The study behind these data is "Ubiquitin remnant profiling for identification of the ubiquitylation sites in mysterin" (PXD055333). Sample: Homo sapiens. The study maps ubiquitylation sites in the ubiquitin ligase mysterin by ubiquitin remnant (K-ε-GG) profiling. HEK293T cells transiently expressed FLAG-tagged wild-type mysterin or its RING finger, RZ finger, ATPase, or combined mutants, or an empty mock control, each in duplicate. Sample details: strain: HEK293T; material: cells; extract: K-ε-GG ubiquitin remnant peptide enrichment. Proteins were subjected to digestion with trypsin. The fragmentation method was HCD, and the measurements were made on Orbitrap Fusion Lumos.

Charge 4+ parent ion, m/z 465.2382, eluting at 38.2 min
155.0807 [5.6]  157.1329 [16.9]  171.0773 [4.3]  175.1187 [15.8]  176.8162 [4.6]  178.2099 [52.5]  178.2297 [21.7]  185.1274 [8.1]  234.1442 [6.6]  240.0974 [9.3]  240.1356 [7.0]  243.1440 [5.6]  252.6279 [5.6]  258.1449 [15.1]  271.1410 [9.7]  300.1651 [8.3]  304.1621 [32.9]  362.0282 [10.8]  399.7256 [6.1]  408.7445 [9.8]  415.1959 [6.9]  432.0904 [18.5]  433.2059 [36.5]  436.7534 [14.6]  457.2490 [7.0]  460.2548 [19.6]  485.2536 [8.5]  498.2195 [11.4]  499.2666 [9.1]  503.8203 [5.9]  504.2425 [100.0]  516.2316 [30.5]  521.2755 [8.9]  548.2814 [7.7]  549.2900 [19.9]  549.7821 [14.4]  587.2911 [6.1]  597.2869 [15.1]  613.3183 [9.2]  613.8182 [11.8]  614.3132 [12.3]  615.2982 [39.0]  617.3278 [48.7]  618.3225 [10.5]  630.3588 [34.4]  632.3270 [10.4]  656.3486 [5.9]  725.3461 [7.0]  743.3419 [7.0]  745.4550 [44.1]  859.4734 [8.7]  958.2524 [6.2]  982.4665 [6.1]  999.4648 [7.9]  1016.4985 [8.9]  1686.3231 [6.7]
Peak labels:
y1: 175.1187
y2: 304.1621
y3: 433.2059
y4: 504.2425
y4^2+: 252.6279
y5: 617.3278
y6: 859.4734
b2: 258.1449
b4: 516.2316
b5: 615.2982
b8: 999.4648
y3-18: 415.1959
y5-18^2+: 300.1651
y7-18^2+: 485.2536
y8-18^2+: 549.2900
y8-17^2+: 549.7821
y9-18^2+: 613.3183
y9-17^2+: 613.8182
b2-18: 240.1356
b4-18: 498.2195
b5-18: 597.2869
b6-18: 725.3461
LA-28 internal: 157.1329
LA internal: 185.1274
QQK[GG] internal: 499.2666
Putative peptide: KEEEVQQQK[GG]LAEER (confidence 0.98)
PTMs: a diglycine remnant of ubiquitin on K9
Molecular formula: C76H128N24O30
Calculated mass: 1856.9228 Da
Error: +0.5 ppm
Explained intensity: 56%
Bond coverage: 9 of 13
Species: Homo sapiens
Order taken from the database: K1-E2